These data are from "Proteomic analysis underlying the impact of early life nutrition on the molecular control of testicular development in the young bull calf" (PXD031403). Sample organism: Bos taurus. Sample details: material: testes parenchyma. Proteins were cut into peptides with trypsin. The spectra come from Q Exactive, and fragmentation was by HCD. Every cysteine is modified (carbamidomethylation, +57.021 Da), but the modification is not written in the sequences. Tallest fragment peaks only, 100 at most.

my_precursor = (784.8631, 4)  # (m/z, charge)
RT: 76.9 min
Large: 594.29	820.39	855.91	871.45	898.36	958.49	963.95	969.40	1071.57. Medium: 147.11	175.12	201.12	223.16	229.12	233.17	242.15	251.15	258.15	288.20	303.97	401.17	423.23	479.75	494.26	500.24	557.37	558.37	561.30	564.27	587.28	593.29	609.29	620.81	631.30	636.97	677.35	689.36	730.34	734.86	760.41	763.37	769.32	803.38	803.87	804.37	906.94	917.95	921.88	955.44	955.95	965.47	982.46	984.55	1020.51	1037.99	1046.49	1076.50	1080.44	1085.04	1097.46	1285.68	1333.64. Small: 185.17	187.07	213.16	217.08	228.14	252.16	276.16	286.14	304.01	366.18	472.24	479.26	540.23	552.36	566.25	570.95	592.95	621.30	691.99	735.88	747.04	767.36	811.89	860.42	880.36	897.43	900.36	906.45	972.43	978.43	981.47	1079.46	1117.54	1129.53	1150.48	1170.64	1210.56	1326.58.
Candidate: HIDIDPNNAHILDGNATDLQAECDAFEK
Assignment confidence: 99%
PTMs: only the fixed ones
Chemical formula: C132H202N38O49S
Calculated monoisotopic mass: 3135.4204 Da
Error: +0.9 ppm
Share of listed intensity explained: 51%
Bond coverage: 22 of 27
Ions assigned: 147.11 y1 | 187.07 int(DA) | 201.12 int(ID-28) | 217.08 int(TD) | 223.16 a2 | 229.12 int(ID) | 242.15 int(LQ) | 251.15 b2 | 258.15 y2-18 | 276.16 y2 | 286.14 int(LDG) | 366.18 b3 | 423.23 y3 | 479.26 b4 | 494.26 y4 | 540.23 y9-18^2 | 564.27 b10^2 | 570.95 b16^3 | 594.29 b5 | 609.29 y5 | 620.81 b11^2 | 677.35 b12^2 | 734.86 b13^2 | 747.04 b21^3 | 763.37 b14^2 | 769.32 y6 | 811.89 b15-17^2 | 820.39 b15^2 | 855.91 b16^2 | 880.36 y7-18 | 897.43 b17-18^2 | 898.36 y7 | 906.45 b17^2 | 906.94 b17^2 M+1 | 955.44 b18-17^2 | 963.95 b18^2 | 969.40 y8 | 1020.51 b19^2 | 1079.46 y9-18 | 1080.44 y9-17 | 1097.46 y9 | 1210.56 y10